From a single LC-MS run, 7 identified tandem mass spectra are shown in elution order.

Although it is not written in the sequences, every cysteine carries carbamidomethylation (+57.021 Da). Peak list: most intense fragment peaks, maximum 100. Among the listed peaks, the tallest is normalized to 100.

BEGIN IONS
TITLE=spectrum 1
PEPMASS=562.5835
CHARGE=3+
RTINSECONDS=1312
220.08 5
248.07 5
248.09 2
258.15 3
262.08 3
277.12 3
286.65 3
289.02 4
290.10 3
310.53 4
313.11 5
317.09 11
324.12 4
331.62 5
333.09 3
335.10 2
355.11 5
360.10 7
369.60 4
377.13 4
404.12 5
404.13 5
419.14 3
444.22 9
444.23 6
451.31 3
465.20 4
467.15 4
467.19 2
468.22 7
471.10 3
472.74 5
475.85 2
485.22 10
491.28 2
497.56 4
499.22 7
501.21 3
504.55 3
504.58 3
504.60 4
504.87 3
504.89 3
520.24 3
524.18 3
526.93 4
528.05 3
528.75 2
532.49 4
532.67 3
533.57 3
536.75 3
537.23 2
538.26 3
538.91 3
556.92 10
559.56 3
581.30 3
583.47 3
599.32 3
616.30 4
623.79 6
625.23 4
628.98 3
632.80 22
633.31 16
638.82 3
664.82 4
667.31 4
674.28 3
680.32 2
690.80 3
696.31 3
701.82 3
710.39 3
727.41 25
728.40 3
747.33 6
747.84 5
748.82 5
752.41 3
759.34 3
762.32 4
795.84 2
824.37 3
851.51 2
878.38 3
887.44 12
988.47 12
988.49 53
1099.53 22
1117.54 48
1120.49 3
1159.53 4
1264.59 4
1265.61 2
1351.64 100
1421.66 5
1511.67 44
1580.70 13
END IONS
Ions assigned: 727.41 -> y6 | 887.44 -> y7 | 444.22 -> y7^2 | 988.49 -> y8 | 1117.54 -> y9 | 1264.59 -> y10 | 632.80 -> y10^2 | 1351.64 -> y11 | 1511.67 -> y12 | 533.57 -> y13^3 | 335.10 -> b3 | 258.15 -> y2-H2O | 710.39 -> y6-NH3 | 1099.53 -> y9-H2O | 623.79 -> y10-H2O^2 | 667.31 -> y11-H2O^2 | 747.33 -> y12-H2O^2 | 1580.70 -> y13-H2O | 317.09 -> b3-H2O | 404.12 -> b4-H2O | 220.08 -> int SC-CO | 248.07 -> int SC | 262.08 -> int TC | 277.12 -> int FE | 465.20 -> int SFET | 524.18 -> int CSFE
Best match: SSCSFETCPRPTEK
Assignment confidence: confident, 99%
Alternative assignments: nothing close
Mass error: +6.0 ppm; Intensity explained: 59%; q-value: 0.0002

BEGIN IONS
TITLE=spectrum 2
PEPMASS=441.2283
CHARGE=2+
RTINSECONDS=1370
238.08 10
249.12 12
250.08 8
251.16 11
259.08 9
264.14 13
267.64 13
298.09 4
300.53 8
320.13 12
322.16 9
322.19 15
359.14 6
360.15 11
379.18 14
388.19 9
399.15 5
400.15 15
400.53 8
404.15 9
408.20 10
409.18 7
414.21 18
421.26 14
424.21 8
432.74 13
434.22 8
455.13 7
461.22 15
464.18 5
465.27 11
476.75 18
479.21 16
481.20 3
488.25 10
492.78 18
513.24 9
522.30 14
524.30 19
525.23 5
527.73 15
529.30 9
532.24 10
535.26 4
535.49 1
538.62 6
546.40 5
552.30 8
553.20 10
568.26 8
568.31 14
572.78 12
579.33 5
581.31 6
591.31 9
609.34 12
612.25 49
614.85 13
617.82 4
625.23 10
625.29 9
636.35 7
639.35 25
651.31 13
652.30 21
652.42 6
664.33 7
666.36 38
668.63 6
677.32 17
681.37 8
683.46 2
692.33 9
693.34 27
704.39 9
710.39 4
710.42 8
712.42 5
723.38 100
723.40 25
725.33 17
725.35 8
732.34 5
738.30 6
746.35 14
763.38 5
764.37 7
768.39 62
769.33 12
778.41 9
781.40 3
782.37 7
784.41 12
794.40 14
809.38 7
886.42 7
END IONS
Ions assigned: 322.19 -> y2 | 522.30 -> y4 | 609.34 -> y5 | 666.36 -> y6 | 794.40 -> y7 | 360.15 -> b4
Best match: SQGSVTFR
Assignment confidence: probable, 90%
Alternative assignments: nothing close
Mass error: +2.0 ppm; Intensity explained: 9%; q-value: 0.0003

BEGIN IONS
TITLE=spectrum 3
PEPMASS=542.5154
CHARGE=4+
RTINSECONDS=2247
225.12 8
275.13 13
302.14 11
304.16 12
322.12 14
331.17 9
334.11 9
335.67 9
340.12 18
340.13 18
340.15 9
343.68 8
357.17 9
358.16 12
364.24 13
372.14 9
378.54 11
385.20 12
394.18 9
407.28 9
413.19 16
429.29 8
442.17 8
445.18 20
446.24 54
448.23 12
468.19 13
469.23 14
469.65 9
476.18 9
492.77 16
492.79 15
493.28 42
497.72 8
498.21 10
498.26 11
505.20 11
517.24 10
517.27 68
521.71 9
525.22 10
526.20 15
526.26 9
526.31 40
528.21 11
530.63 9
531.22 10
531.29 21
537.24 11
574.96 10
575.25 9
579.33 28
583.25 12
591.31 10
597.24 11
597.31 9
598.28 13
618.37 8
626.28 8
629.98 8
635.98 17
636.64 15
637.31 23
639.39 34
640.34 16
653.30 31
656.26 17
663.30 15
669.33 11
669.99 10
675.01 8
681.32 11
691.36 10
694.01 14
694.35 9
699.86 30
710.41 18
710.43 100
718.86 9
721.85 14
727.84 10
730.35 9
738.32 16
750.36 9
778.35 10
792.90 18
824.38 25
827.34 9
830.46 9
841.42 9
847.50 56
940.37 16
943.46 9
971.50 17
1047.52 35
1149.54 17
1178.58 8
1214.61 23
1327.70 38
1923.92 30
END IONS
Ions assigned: 526.31 -> y4 | 639.39 -> y5 | 710.43 -> y6 | 847.50 -> y7 | 492.77 -> y8^2 | 1214.61 -> y10 | 1327.70 -> y11 | 699.86 -> y12^2 | 792.90 -> y13^2 | 1923.92 -> y16 | 675.01 -> y17^3 | 694.01 -> y18^3 | 331.17 -> b4 | 583.25 -> b6 | 830.46 -> y7-NH3 | 691.36 -> y12-NH3^2 | 364.24 -> int LHL | 526.20 -> int SDHW
Best match: SGVSDHWALDDHHALHLTR
Assignment confidence: confident, 99%
Alternative assignments: nothing close
Mass error: -1.4 ppm; Intensity explained: 29%; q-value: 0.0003

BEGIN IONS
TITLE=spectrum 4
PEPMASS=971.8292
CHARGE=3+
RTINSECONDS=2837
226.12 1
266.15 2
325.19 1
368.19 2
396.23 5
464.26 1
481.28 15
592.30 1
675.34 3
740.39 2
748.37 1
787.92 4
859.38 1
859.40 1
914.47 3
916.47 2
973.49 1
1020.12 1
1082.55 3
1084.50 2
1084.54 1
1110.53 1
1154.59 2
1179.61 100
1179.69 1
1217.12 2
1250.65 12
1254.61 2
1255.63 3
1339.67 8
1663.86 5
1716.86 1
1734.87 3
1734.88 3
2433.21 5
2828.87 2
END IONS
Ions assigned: 675.34 -> y7 | 914.47 -> y10 | 1082.55 -> y12 | 1179.61 -> y13 | 1250.65 -> y14 | 787.92 -> y17^2 | 2433.21 -> y25 | 1217.12 -> y25^2 | 481.28 -> b5 | 1154.59 -> b11 | 1339.67 -> b13 | 1663.86 -> b16 | 1734.88 -> b17 | 1716.86 -> b17-H2O | 226.12 -> int QP | 266.15 -> int APP | 325.19 -> int PQV | 396.23 -> int LGQP
Best match: IGNPVPYNEGLGQPQVAPPAPAASPAASSR
Assignment confidence: probable, 90%
Alternative assignments: nothing close
Mass error: -4.2 ppm; Intensity explained: 86%

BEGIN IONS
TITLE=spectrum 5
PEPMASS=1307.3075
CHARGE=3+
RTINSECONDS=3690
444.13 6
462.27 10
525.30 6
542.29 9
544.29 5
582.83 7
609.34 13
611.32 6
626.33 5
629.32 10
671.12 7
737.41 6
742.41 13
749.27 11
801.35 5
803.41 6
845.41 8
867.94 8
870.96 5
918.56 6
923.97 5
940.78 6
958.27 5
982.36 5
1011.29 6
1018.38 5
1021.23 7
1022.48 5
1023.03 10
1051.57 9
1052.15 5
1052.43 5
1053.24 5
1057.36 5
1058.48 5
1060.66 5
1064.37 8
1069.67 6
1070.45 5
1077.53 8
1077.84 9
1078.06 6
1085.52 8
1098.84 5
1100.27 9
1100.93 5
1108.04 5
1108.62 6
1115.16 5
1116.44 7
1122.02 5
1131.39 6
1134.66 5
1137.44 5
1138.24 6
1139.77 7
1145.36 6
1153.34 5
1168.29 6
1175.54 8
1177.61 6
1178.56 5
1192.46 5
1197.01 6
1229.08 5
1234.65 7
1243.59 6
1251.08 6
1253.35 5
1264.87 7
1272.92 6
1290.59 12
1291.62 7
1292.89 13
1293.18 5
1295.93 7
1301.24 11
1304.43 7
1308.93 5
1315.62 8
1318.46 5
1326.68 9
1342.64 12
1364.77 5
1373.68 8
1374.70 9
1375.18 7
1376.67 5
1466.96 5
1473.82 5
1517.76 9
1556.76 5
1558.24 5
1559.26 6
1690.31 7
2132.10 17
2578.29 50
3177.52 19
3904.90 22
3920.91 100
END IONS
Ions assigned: 462.27 -> y4 | 609.34 -> y5 | 737.41 -> y6 | 803.41 -> y13^2 | 923.97 -> y15^2 | 1023.03 -> y17^2 | 2132.10 -> y18 | 2578.29 -> y22 | 1373.68 -> y24^2 | 542.29 -> b5 | 629.32 -> b6 | 742.41 -> b7 | 1342.64 -> b13 | 611.32 -> b6-H2O | 626.33 -> int PTLQW
Best match: QSVNISLSGCQPAPEGYSPTLQWQQQQVAQFSTVR
Assignment confidence: probable, 90%
Alternative assignments: nothing close
Mass error: +1.2 ppm; Intensity explained: 21%; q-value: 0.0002

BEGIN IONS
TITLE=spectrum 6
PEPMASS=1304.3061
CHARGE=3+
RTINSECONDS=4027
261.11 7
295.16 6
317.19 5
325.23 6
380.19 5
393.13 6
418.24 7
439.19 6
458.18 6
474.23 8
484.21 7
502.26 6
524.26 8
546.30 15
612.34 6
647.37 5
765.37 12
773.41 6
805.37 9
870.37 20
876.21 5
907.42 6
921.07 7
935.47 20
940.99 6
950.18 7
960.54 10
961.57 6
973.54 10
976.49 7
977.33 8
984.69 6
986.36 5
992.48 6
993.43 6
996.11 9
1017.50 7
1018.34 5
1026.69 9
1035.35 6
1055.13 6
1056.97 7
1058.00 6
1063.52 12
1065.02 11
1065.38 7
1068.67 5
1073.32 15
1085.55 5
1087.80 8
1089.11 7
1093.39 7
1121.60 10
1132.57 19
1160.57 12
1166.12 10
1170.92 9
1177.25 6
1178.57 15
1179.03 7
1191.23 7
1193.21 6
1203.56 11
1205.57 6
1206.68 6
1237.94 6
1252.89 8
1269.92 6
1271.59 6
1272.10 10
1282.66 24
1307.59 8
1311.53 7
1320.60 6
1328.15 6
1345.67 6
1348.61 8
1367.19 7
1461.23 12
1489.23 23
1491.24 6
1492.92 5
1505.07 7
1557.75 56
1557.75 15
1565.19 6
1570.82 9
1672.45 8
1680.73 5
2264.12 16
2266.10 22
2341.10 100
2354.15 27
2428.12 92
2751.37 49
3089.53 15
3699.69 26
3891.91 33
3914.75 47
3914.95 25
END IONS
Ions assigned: 317.19 -> y3 | 418.24 -> y4 | 546.30 -> y5 | 1017.50 -> y9 | 1203.56 -> y11 | 1557.75 -> y15 | 1065.02 -> y22^2 | 2341.10 -> y24 | 2428.12 -> y25 | 2751.37 -> y28 | 3089.53 -> y32 | 765.37 -> b7 | 935.47 -> b9 | 992.48 -> b10 | 1160.57 -> b12 | 1570.82 -> b16 | 2354.15 -> b25 | 1205.57 -> y25-H2O^2 | 1367.19 -> y28-H2O^2 | 474.23 -> b5-H2O | 1132.57 -> a12
Best match: TLGGYSWGLGPAPLLSPDPSSASAAPIGSGEDEVQQTAAR
Assignment confidence: probable, 90%
Alternative assignments: nothing close
Mass error: -1.4 ppm; Intensity explained: 40%; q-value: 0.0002

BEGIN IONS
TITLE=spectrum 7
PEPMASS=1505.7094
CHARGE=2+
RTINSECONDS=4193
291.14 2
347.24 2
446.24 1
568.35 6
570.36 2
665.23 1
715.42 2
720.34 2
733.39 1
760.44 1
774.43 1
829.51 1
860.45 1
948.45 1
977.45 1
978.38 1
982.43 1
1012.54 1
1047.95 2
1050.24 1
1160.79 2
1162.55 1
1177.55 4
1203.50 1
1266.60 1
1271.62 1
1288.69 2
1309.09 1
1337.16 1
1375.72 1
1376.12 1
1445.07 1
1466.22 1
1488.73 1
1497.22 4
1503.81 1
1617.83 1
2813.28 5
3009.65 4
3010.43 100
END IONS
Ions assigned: 347.24 -> y3 | 720.34 -> y6 | 977.45 -> y8 | 1177.55 -> y10 | 568.35 -> b6 | 715.42 -> b7 | 1617.83 -> b15 | 1488.73 -> y13-H2O | 982.43 -> y17-NH3^2 | 1012.54 -> b10-H2O | 1271.62 -> b12-NH3 | 1497.22 -> p-NH3^2 | 3010.43 -> p
Best match: VVAGQIFLDSEESELESSIQEEEDSLK
Assignment confidence: probable, 90%
Alternative assignments: nothing close
Mass error: -4.9 ppm; Intensity explained: 76%; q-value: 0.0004

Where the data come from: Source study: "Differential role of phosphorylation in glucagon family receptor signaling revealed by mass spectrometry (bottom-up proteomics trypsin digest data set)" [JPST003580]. The sample under study is from Homo sapiens. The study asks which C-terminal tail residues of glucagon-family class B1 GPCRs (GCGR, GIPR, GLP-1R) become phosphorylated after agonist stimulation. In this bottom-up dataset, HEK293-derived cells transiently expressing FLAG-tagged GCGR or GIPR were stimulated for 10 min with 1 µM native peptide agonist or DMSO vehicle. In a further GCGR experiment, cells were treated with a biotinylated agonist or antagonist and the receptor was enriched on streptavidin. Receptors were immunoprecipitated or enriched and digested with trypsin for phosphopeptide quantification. Recorded for this sample: strain: FreeStyle 293-F; material: cells; treatment: vehicle (DMSO); time: 10 min. Enzymatic digestion was performed using trypsin.